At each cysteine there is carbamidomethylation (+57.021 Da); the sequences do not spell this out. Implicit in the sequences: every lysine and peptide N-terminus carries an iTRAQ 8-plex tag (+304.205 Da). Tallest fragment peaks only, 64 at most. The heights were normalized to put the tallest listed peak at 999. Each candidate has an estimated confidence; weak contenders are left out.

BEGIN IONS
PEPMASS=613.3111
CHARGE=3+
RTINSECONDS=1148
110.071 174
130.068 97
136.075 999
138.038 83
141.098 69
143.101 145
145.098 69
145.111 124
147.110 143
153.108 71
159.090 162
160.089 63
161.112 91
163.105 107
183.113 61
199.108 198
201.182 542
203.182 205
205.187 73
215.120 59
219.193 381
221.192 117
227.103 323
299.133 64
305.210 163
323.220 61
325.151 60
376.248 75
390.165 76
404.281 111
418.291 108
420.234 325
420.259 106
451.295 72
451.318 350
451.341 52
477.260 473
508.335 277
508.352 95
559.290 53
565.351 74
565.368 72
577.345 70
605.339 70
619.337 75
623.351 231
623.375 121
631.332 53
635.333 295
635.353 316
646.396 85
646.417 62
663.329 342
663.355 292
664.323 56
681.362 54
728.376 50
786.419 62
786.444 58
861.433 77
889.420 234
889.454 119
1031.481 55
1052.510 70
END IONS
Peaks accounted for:
136.075 Imm-Y
159.090 Imm-W
305.210 intact tag
390.165 PEY internal
420.234 b1
451.318 y1
477.260 b2
508.335 y2
605.339 y3-H2O
623.375 y3
635.353 a3
663.329 b3
786.419 y4
861.433 a5
889.420 b5
1052.510 b6
Leading candidate: DGWPEYYDGK, confident
Formula: C71[13C]14H120N18[15N]2O25
Calculated mass: 1836.9144 Da
Precursor mass error: -1.6 ppm
Intensity explained: 42%
Bonds covered: 8 of 9
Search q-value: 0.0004
Measured neutral mass: 1836.911 Da
Order taken from the database: P4-E5

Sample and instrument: Species sampled: Arachis hypogaea. Experimental condition: run type: fraction series; material: shell; extract: high-pH reversed-phase peptide fraction; itraq channels: mixed treatment conditions. The peptides result from digestion with trypsin. MS/MS acquired on TripleTOF 5600.